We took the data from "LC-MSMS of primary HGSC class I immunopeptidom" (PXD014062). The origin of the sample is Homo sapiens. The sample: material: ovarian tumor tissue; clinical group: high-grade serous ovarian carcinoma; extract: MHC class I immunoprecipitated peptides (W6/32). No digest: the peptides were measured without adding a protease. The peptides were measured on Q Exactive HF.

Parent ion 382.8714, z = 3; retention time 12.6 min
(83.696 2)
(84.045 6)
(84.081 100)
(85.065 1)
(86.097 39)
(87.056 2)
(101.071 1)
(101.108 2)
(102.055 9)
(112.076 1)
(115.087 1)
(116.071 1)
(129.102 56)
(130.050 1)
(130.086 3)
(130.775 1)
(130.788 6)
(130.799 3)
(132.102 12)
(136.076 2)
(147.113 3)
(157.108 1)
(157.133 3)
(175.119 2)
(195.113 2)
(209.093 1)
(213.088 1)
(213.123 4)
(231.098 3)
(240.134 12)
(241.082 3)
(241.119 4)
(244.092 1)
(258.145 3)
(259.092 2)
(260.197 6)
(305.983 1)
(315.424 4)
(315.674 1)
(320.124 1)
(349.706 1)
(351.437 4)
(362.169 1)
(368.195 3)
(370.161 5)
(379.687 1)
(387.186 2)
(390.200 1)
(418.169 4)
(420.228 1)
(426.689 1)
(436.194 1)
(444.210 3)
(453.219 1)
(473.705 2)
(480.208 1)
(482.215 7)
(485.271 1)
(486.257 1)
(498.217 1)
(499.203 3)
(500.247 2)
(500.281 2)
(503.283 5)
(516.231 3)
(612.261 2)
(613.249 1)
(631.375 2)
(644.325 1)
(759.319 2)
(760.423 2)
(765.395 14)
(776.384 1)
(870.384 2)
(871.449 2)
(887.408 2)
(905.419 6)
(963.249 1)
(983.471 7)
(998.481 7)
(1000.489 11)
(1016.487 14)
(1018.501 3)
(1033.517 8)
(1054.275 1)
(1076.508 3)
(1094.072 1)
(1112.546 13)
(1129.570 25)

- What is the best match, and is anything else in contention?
  KEEEKNEKL (prob. 99%)

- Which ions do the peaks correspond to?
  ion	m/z
E-H2O immonium	84.045
K-NH3 immonium	84.081
L/I immonium	86.097
N immonium	87.056
a1	101.108
E immonium	102.055
y1	132.102
b2-H2O	240.134
b2-NH3	241.119
b2	258.145
y2	260.197
b3-NH3	370.161
b6^2	379.687
b3	387.186
b7^2	444.210
y4-H2O	485.271
y4-NH3	486.257
b4-H2O	498.217
b4-NH3	499.203
int. KNEK	500.281
y4	503.283
b4	516.231
y5	631.375
b5	644.325
y6	760.423
b7-NH3	870.384
y7-H2O	871.449
b7	887.408
b8-NH3	998.481
y8-H2O	1000.489
y8	1018.501

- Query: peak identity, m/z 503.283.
  The ion y4 gives the peak at m/z 503.283; it corresponds to the last 4 residues (NEKL), charge 1+.

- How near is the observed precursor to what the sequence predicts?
  Taking 382.8715 as the calculated m/z, the error equals -0.4 ppm.

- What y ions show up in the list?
  y1, y2, y4, y5, y6 and y8.